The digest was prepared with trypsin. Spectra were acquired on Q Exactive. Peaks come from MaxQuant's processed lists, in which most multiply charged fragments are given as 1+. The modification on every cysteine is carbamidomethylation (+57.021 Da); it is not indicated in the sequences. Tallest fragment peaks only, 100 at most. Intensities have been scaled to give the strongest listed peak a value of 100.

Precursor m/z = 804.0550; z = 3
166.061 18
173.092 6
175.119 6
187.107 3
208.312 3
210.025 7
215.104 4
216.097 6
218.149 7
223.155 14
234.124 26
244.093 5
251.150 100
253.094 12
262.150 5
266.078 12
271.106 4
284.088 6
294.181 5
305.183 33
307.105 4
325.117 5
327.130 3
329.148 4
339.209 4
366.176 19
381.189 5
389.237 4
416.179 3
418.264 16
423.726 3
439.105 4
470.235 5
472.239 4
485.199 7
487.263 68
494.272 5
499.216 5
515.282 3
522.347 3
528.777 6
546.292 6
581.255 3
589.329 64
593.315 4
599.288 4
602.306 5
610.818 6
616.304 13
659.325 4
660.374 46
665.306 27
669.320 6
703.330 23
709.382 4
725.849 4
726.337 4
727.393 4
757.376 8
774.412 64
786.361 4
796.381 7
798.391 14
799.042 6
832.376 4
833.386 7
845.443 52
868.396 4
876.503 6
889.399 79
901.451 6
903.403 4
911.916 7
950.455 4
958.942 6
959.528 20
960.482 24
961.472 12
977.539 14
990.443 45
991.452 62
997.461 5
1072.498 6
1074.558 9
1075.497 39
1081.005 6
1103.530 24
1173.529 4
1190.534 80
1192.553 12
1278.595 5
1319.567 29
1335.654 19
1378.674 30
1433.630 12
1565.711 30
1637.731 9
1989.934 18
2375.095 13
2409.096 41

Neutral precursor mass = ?
Taking the proton mass 1.00728 off the m/z and then multiplying by 3 gives 2409.143 Da.

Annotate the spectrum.
| m/z | ion |
|---|---|
| 218.149 | y2 +AK |
| 305.183 | y3 +S |
| 418.264 | y4 +L |
| 589.329 | y6 +GN |
| 660.374 | y7 +A |
| 774.412 | y8 +N |
| 845.443 | y9 +A |
| 960.482 | y10 +D |
| 1075.497 | y11 +D |
| 1190.534 | y12 +D |
| 1319.567 | y13 +E |
| 1433.630 | y14 +N |
| 958.942 | y19(2+) |
| 251.150 | b2 +LH |
| 366.176 | b3 +D |
| 494.272 | b4 +K |
| 876.503 | b8 |
| 977.539 | b9 +T |
| 546.292 | b10(2+) +N |
| 610.818 | b11(2+) +E |
| 1335.654 | b12 +D |
| 725.849 | b13(2+) +D |
| 1565.711 | b14 +D |
| 515.282 | y5-NH3 |
| 757.376 | y8-NH3 |
| 959.528 | b9-H2O |
| 1074.558 | b10-NH3 |
| 602.306 | b11-NH3(2+) |
| 659.325 | b12-H2O(2+) |
| 223.155 | a2 |
| 798.391 | p-NH3(3+) |
| 173.092 | internal TA |
| 216.097 | internal TN |
| 244.093 | internal NE |
| 253.094 | internal HD |
| 381.189 | internal HDK |
| 416.179 | internal ATNE |

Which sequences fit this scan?
LHDKPLTATNEDDDANAGNLSAK (99%)

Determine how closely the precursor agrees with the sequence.
The mass error is +1.0 ppm, as the calculated m/z is 804.0542.